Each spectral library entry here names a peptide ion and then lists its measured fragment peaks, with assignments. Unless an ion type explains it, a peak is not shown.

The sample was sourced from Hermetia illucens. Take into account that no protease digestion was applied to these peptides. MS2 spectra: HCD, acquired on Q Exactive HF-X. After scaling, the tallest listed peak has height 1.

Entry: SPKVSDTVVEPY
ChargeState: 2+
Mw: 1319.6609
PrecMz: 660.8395
peaks:
- x: 102.056
  intensity: 0.14
  ion: "E immonium"
- x: 136.076
  intensity: 0.09
  ion: "Y immonium"
- x: 157.097
  intensity: 0.05
  ion: "a2"
- x: 182.081
  intensity: 0.19
  ion: "y1"
- x: 185.092
  intensity: 0.08
  ion: "b2"
- x: 279.134
  intensity: 1.00
  ion: "y2"
- x: 313.187
  intensity: 0.04
  ion: "b3"
- x: 390.166
  intensity: 0.03
  ion: "y3-H2O"
- x: 412.258
  intensity: 0.05
  ion: "b4"
- x: 697.349
  intensity: 0.03
  ion: "b7-H2O"
- x: 715.363
  intensity: 0.07
  ion: "b7"
- x: 796.424
  intensity: 0.04
  ion: "b8-H2O"
- x: 814.431
  intensity: 0.14
  ion: "b8"
- x: 913.503
  intensity: 0.05
  ion: "b9"
- x: 1042.543
  intensity: 0.08
  ion: "b10"
Assignment confidence: 0.99

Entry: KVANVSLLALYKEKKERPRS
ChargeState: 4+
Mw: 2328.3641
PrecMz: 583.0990
peaks:
- x: 171.113
  intensity: 0.08
  ion: "internal VA"
- x: 185.128
  intensity: 0.05
  ion: "internal LA"
- x: 186.089
  intensity: 0.23
  ion: "internal AN"
- x: 186.124
  intensity: 0.11
  ion: "internal NV-CO"
- x: 201.124
  intensity: 0.06
  ion: "internal SL"
- x: 214.118
  intensity: 0.06
  ion: "internal NV"
- x: 258.159
  intensity: 0.10
  ion: "y4++"
- x: 285.155
  intensity: 0.14
  ion: "internal VAN"
- x: 291.175
  intensity: 0.07
  ion: "b6-H2O++"
- x: 347.717
  intensity: 0.08
  ion: "b7-H2O++"
- x: 396.223
  intensity: 0.08
  ion: "b4-NH3"
- x: 440.915
  intensity: 0.15
  ion: "y10+++"
- x: 442.264
  intensity: 0.08
  ion: "y7-NH3++"
- x: 450.769
  intensity: 0.09
  ion: "y7++"
- x: 478.612
  intensity: 0.08
  ion: "y11+++"
- x: 495.294
  intensity: 0.09
  ion: "b5-NH3"
- x: 502.290
  intensity: 0.09
  ion: "y12+++"
- x: 502.625
  intensity: 0.11
  ion: "y12+++ M+1"
- x: 512.316
  intensity: 0.10
  ion: "b5"
- x: 515.297
  intensity: 0.26
  ion: "y4"
- x: 539.989
  intensity: 0.07
  ion: "y13+++"
- x: 570.829
  intensity: 0.06
  ion: "y9-NH3++"
- x: 578.839
  intensity: 0.08
  ion: "precursor-NH3++++"
- x: 579.090
  intensity: 0.14
  ion: "precursor-NH3++++ M+1"
- x: 579.343
  intensity: 0.39
  ion: "y9++"
- x: 581.341
  intensity: 0.14
  ion: "b6-H2O"
- x: 599.350
  intensity: 0.14
  ion: "b6"
- x: 652.361
  intensity: 0.08
  ion: "y10-NH3++"
- x: 660.875
  intensity: 0.72
  ion: "y10++"
- x: 695.412
  intensity: 0.06
  ion: "b7-NH3"
- x: 701.403
  intensity: 0.11
  ion: "y18+++"
- x: 712.437
  intensity: 0.41
  ion: "b7"
- x: 717.416
  intensity: 0.60
  ion: "y11++"
- x: 744.429
  intensity: 0.08
  ion: "y12-NH3++"
- x: 752.934
  intensity: 1.00
  ion: "y12++"
- x: 754.429
  intensity: 0.09
  ion: "y6-H2O"
- x: 755.406
  intensity: 0.05
  ion: "y6-NH3"
- x: 800.948
  intensity: 0.06
  ion: "y13-NH3++"
- x: 809.477
  intensity: 0.63
  ion: "y13++"
- x: 825.516
  intensity: 0.10
  ion: "b8"
- x: 866.015
  intensity: 0.20
  ion: "y14++"
- x: 896.559
  intensity: 0.09
  ion: "b9"
- x: 901.021
  intensity: 0.07
  ion: "y15-NH3++"
- x: 909.533
  intensity: 0.58
  ion: "y15++"
- x: 959.064
  intensity: 0.13
  ion: "y16++"
- x: 1016.088
  intensity: 0.06
  ion: "y17++"
- x: 1016.581
  intensity: 0.10
  ion: "y17++ M+1"
Assignment confidence: 0.99